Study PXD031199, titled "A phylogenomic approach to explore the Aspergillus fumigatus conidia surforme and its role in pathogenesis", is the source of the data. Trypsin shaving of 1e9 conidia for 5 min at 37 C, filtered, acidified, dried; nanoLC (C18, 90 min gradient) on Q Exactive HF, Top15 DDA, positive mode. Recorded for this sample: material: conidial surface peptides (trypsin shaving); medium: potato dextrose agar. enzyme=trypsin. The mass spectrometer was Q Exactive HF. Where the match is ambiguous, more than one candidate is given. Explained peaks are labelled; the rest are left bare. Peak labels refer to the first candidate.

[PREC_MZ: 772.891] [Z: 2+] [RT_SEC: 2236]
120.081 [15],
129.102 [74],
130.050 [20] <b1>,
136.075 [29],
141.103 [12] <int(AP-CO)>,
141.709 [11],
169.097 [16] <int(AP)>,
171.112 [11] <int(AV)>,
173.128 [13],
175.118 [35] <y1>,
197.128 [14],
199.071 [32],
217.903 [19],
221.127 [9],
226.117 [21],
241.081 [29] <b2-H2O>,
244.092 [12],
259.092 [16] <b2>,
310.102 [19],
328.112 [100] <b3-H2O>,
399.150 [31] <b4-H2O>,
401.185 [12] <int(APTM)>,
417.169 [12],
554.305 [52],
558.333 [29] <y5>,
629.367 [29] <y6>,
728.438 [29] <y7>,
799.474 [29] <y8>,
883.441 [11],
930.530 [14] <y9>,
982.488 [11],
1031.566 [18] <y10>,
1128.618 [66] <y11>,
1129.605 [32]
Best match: [+42.0106]-SESAPTMAVAPTGKR
Confidence in the match: very high, 99%
Lower-ranked matches: none close
Formula: C64H109N19O23S | Calculated monoisotopic mass: 1543.7664 Da | Intensity explained: 56% | Bonds covered: 10 of 14 | Precursor neutral mass: 1543.767 Da